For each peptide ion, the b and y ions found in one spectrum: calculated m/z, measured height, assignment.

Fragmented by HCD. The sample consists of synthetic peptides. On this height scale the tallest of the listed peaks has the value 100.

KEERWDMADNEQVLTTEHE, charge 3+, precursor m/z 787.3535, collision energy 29
148.06 <15> [y1]
258.11 <27> [y4++]
258.14 <8> [b2]
285.12 <99> [y2]
414.16 <17> [y3]
422.70 <15> [b6++]
488.22 <15> [b7++]
515.21 <26> [y4]
523.74 <17> [b8++]
581.25 <34> [b9++]
616.26 <71> [y5]
638.27 <18> [b10++]
702.80 <56> [b11++]
729.34 <100> [y6]
766.83 <56> [b12++]
816.35 <26> [y14++]
816.36 <26> [b13++]
828.41 <52> [y7]
844.39 <19> [b6]
956.47 <23> [y8]
975.44 <9> [b7]
1046.47 <21> [b8]
1116.48 <9> [y18++]
1161.50 <19> [b9]
1199.55 <9> [y10]

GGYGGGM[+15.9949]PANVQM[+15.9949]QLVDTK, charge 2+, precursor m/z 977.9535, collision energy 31
147.11 <16> [y1]
248.16 <63> [y2]
278.11 <5> [b3]
335.14 <6> [b4]
363.19 <59> [y3]
392.16 <3> [b5]
449.18 <10> [b6]
462.26 <35> [y4]
575.34 <18> [y5]
596.21 <17> [b7]
680.35 <19> [y12++]
703.40 <11> [y6]
753.87 <3> [y13++]
764.30 <7> [b9]
839.40 <21> [y16++]
850.43 <17> [y7]
949.44 <2> [y18++]
977.41 <5> [b11]
978.49 <100> [y8]
1077.56 <15> [y9]
1191.60 <16> [y10]
1262.64 <5> [y11]
1359.69 <62> [y12]
1380.57 <2> [b14]

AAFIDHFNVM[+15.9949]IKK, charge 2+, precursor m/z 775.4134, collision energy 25
143.08 <9> [b2]
147.11 <21> [y1]
275.21 <55> [y2]
290.15 <100> [b3]
403.23 <19> [b4]
516.79 <43> [y8++]
518.26 <39> [b5]
535.33 <20> [y4]
574.30 <19> [y9++]
581.77 <21> [b10++]
630.84 <59> [y10++]
655.32 <46> [b6]
704.38 <91> [y11++]
748.44 <44> [y6]
802.39 <38> [b7]
895.51 <58> [y7]
1015.50 <36> [b9]
1032.57 <72> [y8]
1147.59 <62> [y9]
1162.54 <43> [b10]
1260.68 <12> [y10]
1275.62 <74> [b11]

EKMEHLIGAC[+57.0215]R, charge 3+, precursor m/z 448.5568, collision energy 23
175.12 <1> [y1]
232.11 <1> [y4++]
258.14 <1> [b2]
288.65 <6> [y5++]
328.15 <7> [b5++]
335.15 <2> [y2]
345.19 <7> [y6++]
384.69 <12> [b6++]
389.19 <1> [b3]
406.19 <5> [y3]
413.72 <9> [y7++]
441.23 <7> [b7++]
463.21 <100> [y4]
469.74 <1> [b8++]
478.24 <7> [y8++]
543.76 <53> [y9++]
576.29 <67> [y5]
607.81 <4> [y10++]
655.29 <17> [b5]
689.38 <11> [y6]
768.37 <6> [b6]

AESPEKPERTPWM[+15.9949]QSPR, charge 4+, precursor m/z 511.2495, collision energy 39
175.12 <20> [y1]
201.09 <45> [b2]
244.13 <3> [y4++]
272.17 <15> [y2]
288.12 <6> [b3]
342.17 <5> [b9+++]
359.20 <11> [y3]
459.22 <2> [y7++]
467.56 <3> [y11+++]
470.23 <11> [b12+++]
487.26 <23> [y4]
510.26 <5> [y12+++]
553.28 <4> [y13+++]
585.63 <12> [y14+++]
587.79 <7> [y9++]
611.81 <2> [b11++]
614.64 <5> [y15+++]
634.30 <7> [y5]
652.31 <7> [y10++]
700.84 <100> [y11++]
764.89 <23> [y12++]
829.41 <20> [y13++]
877.94 <3> [y14++]
917.43 <5> [y7]
1018.48 <4> [y8]

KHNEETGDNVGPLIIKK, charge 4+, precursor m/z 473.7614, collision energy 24
147.11 <4> [y1]
190.61 <1> [b3++]
194.65 <1> [y3++]
251.19 <2> [y4++]
255.13 <3> [b4++]
266.16 <2> [b2]
275.21 <4> [y2]
319.65 <11> [b5++]
327.89 <1> [y9+++]
342.48 <1> [b9+++]
356.26 <32> [y6++]
366.23 <1> [y10+++]
370.17 <8> [b6++]
375.50 <4> [b10+++]
380.20 <1> [b3]
384.77 <32> [y7++]
388.29 <8> [y3]
394.51 <9> [b11+++]
398.68 <2> [b7++]
418.92 <5> [y12+++]
426.86 <2> [b12+++]
434.30 <5> [y8++]
456.20 <12> [b8++]
491.33 <5> [y9++]
501.38 <15> [y4]
504.95 <1> [y14+++]
509.25 <1> [b4]
513.22 <100> [b9++]
542.96 <1> [y15+++]
548.84 <4> [y10++]
562.75 <10> [b10++]
577.35 <15> [y11++]
582.64 <1> [b16+++]
588.65 <1> [y16+++]
591.26 <28> [b11++]
614.46 <7> [y5]
627.87 <16> [y12++]
638.29 <2> [b5]
639.79 <2> [b12++]
692.40 <3> [y13++]
696.33 <4> [b13++]
711.51 <21> [y6]
739.34 <1> [b6]
752.87 <2> [b14++]
756.92 <1> [y14++]
768.53 <15> [y7]
796.36 <1> [b7]
809.42 <1> [b15++]
867.60 <1> [y8]
911.39 <1> [b8]
1025.43 <1> [b9]

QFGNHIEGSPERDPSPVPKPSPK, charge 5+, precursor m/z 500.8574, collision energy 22
147.11 <10> [y1]
186.12 <6> [y5+++]
244.17 <9> [y2]
276.13 <11> [b2]
327.20 <50> [y6++]
349.17 <8> [b6++]
425.26 <18> [y8++]
428.25 <22> [y4]
510.95 <41> [y14+++]
517.31 <41> [y10++]
551.25 <49> [b15+++]
558.97 <100> [y16+++]
601.98 <95> [y17+++]
639.67 <13> [y18+++]
653.40 <90> [y6]
826.38 <11> [b15++]
826.38 <11> [b7]

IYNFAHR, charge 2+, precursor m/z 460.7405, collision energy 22
175.12 <8> [y1]
277.15 <100> [b2]
312.18 <7> [y2]
322.67 <18> [y5++]
383.21 <16> [y3]
391.20 <38> [b3]
404.20 <35> [y6++]
530.28 <18> [y4]
644.33 <93> [y5]
746.36 <4> [b6]
807.39 <30> [y6]